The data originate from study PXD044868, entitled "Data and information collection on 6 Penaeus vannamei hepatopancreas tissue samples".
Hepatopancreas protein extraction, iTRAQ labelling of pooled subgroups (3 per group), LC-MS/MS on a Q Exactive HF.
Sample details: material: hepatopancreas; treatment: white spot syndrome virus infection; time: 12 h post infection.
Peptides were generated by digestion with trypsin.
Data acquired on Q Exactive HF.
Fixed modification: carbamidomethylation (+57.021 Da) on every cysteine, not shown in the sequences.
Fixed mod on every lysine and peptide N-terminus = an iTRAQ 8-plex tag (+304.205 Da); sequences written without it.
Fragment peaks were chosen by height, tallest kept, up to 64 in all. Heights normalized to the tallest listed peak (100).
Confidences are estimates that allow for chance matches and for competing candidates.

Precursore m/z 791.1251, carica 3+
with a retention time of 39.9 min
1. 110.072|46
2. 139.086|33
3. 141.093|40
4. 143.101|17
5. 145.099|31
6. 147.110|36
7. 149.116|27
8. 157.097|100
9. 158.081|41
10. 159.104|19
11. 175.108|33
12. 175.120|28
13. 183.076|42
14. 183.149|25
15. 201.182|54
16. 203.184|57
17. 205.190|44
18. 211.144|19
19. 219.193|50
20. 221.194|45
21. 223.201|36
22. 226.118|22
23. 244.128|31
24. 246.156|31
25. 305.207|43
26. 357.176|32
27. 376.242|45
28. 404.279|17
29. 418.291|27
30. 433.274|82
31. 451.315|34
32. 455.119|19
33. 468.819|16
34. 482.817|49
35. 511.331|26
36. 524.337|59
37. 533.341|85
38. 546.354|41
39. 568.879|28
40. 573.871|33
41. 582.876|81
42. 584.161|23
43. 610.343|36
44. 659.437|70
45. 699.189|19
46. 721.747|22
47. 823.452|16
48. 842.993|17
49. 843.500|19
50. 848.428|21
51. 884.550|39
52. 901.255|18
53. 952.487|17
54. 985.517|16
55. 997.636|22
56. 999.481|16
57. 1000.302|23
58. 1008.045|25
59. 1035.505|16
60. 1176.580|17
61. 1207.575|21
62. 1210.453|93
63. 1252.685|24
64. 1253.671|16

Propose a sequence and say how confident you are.
GAILPAGIVVSHEDQEK (confidence 99%)

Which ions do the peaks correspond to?
imm. H	110.072
b2	433.274
y1	451.315
b3	546.354
b4	659.437
y4	823.452
b7	884.550
y5	952.487
b8	997.636
y7	1176.580